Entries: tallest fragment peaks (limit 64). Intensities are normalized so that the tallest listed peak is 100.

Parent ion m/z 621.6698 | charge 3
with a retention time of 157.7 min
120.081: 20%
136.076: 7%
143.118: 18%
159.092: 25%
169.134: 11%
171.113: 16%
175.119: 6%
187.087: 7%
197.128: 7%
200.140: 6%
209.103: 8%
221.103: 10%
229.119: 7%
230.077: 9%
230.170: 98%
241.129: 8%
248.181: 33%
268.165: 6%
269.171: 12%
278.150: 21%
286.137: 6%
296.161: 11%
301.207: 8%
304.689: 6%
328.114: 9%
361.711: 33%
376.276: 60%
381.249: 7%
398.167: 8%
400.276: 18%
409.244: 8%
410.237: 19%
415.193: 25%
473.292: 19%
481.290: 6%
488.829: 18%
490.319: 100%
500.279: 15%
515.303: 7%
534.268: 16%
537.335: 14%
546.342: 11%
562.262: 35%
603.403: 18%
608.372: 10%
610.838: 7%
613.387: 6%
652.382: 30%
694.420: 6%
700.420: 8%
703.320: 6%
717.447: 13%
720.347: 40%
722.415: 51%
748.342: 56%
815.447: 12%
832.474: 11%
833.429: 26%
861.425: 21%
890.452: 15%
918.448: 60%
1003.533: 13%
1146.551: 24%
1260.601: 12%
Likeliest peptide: REEFWLGLDNLNK[+229.1629] (almost certain, 99%)
Modifications: a TMT 6/10/11-plex tag on K13
Marked peaks: immonium F at 120.081 | int. LG-CO at 143.118 | immonium W at 159.092 | int. LG at 171.113 | int. LD at 229.119 | int. DN at 230.077 | cleaved tag at 230.170 | int. GLD at 286.137 | y1 at 376.276 | b3-NH3 at 398.167 | b3 at 415.193 | y2-NH3 at 473.292 | y2 at 490.319 | a4 at 534.268 | b4 at 562.262 | y3 at 603.403 | y4-NH3 at 700.420 | y4 at 717.447 | a5 at 720.347 | b5 at 748.342 | y5-NH3 at 815.447 | y5 at 832.474 | a6 at 833.429 | b6 at 861.425 | a7 at 890.452 | b7 at 918.448 | b9 at 1146.551 | b10 at 1260.601

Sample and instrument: Sample from Homo sapiens. The sample: material: lung tissue; clinical group: never-smoker lung adenocarcinoma without EGFR or ALK alteration; extract: tryptic peptides, high-pH reversed-phase fraction, global proteome; fraction: 14. enzyme=trypsin. MS2 spectra: HCD, acquired on Q Exactive.